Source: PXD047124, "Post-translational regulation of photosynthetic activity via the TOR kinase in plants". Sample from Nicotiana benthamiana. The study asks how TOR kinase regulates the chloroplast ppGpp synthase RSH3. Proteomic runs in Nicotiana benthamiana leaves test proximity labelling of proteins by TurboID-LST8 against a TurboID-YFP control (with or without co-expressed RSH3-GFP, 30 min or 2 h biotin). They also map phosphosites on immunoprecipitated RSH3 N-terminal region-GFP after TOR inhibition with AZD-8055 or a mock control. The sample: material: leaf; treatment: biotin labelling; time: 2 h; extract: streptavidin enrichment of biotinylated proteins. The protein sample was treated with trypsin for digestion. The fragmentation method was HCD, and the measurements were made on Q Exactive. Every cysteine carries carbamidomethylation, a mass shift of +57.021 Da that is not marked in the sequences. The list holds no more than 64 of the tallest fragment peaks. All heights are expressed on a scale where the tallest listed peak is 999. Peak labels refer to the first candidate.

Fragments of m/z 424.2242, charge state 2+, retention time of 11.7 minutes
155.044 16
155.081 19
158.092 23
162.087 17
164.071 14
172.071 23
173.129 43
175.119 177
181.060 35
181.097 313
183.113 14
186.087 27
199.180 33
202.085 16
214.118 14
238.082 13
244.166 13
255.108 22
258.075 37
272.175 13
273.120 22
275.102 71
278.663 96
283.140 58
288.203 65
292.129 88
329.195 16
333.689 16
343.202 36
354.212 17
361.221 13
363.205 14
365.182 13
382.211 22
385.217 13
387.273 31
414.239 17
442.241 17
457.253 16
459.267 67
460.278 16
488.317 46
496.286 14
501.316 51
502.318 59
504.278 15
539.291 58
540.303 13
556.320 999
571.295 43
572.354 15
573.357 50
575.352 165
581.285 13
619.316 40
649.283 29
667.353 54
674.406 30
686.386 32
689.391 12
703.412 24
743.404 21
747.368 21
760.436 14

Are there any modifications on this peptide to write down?
No, nothing to report.

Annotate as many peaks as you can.
175.119 → y1 +R
459.267 → y4 +GQV
556.320 → y5 +P
278.663 → y5^2+
292.129 → b2 +YQ
158.092 → y1-NH3
385.217 → y3-NH3
442.241 → y4-NH3
539.291 → y5-NH3
667.353 → y6-NH3
275.102 → b2-NH3
155.081 → internal-PG
186.087 → internal-GQ
283.140 → internal-QPG
382.211 → internal-PGQV

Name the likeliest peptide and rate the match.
{"YQPGQVR": "good, 90%"}
Likely interfering peptide: GNTANVIR, 2+, precursor 422.74. Ions: b2 172.071, b3 273.120, y2 288.203, y3 387.273, y4 501.316, y5 572.354